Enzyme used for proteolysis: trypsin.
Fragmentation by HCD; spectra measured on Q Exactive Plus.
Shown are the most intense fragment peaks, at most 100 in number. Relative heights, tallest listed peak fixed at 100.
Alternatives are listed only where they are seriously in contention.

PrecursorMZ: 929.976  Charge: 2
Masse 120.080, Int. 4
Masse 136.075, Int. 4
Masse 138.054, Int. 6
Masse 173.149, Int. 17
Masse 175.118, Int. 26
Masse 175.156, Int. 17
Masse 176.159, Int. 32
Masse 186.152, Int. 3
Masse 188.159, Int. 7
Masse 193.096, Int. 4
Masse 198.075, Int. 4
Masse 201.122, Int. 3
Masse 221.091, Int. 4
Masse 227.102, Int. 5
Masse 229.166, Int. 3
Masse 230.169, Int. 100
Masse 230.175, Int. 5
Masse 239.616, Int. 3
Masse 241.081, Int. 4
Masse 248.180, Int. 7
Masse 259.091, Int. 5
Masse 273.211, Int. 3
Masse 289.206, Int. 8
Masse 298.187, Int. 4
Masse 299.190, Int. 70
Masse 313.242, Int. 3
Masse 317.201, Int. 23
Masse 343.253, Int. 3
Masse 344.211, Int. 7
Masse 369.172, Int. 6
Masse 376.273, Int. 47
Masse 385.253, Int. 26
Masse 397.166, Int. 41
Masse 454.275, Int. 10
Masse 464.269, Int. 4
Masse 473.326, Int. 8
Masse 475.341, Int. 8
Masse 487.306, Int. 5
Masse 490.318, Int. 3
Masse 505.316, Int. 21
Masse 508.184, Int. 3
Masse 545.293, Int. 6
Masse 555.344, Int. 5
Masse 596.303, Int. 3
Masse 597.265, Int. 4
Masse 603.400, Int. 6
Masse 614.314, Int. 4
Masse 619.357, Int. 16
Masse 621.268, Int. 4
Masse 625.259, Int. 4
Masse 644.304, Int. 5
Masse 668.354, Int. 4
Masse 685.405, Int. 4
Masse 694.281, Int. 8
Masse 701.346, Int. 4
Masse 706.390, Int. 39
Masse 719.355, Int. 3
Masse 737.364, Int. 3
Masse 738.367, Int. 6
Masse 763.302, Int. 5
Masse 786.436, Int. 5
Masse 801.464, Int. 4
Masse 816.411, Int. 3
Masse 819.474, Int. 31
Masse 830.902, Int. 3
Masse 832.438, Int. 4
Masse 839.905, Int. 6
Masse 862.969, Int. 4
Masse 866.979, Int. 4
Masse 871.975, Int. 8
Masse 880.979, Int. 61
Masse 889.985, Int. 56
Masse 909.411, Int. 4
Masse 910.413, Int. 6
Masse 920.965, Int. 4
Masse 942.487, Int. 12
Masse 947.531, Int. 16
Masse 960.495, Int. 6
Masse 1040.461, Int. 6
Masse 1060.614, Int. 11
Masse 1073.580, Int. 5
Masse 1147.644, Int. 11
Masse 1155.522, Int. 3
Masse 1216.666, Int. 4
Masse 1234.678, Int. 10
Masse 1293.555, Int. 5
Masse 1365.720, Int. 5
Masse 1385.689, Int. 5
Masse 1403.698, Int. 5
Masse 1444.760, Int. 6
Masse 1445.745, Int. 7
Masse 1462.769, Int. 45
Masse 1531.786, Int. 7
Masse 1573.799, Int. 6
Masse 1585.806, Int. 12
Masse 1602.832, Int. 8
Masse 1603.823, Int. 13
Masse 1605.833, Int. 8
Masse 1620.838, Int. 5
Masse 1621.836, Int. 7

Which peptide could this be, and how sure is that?
(tmt)-S(ph)PMSSLQISNEK(tmt) (0.99)

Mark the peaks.
whole tag = 230.169; a_1 = 369.172; y_1 = 376.273; b_1 = 397.166; y_2-H2O = 487.306; y_2 = 505.316; a_3 = 597.265; b_4-H3PO4 = 614.314; y_3 = 619.357; b_3 = 625.259; int. PMSSLQ = 644.304; b_4-H2O = 694.281; b_5-H3PO4 = 701.346; y_4 = 706.390; y_5-H2O = 801.464; y_5 = 819.474; prec-H3PO4++ = 880.979; prec-H2O++ = 920.965; b_7-H3PO4 = 942.487; y_6 = 947.531; b_7 = 1040.461; y_7 = 1060.614; y_8 = 1147.644; y_9-H2O = 1216.666; y_9 = 1234.678; y_10 = 1365.720; b_11-H3PO4 = 1385.689; y_11-H2O = 1444.760; y_11-NH3 = 1445.745; y_11 = 1462.769

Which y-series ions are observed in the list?
y1, y2, y3, y4, y5, y6, y7, y8, y9, y10 and y11.

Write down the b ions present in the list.
b1, b3 and b7.